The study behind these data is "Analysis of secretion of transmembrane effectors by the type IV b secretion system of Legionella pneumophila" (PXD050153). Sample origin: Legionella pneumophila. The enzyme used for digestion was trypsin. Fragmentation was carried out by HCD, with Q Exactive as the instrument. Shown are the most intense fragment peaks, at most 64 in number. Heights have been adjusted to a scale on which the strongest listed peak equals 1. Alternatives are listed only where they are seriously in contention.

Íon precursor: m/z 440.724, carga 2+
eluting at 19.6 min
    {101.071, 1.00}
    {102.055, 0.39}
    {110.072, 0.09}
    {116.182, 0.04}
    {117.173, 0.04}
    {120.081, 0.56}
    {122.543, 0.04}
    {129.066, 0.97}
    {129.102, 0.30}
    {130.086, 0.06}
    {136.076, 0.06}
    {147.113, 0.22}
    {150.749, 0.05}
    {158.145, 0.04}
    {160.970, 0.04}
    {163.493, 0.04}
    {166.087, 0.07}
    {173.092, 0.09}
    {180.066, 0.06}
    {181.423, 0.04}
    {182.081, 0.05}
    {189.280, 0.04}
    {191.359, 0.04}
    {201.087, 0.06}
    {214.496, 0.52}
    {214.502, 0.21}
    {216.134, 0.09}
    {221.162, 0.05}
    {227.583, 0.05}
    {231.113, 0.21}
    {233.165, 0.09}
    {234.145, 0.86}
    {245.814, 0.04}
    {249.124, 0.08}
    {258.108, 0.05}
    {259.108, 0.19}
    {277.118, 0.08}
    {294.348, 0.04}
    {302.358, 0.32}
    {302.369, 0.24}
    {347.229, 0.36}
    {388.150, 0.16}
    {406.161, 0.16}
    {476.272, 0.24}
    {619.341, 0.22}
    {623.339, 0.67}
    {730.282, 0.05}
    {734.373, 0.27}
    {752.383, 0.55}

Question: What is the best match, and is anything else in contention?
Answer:
1) GAEFEISK (0.99)

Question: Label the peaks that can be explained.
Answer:
  101.071 a2
  129.066 b2
  234.145 y2
  623.339 y5
  120.081 imm(F)
  752.383 y6
  102.055 imm(E)
  347.229 y3
  129.102 y1-H2O
  734.373 y6-H2O
  476.272 y4
  147.113 y1
  259.108 internal EF-H2O
  388.150 internal EFE-H2O
  406.161 internal EFE
  173.092 internal AE-CO
  216.134 y2-H2O
  249.124 internal EF-CO
  277.118 internal EF
  201.087 internal AE
  130.086 y1-NH3
  258.108 b3

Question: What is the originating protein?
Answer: DUF945 domain-containing protein (JBK99_07375, A0A4V4P5E0), residues 347 to 354; it is shared, with other genes numbering 6.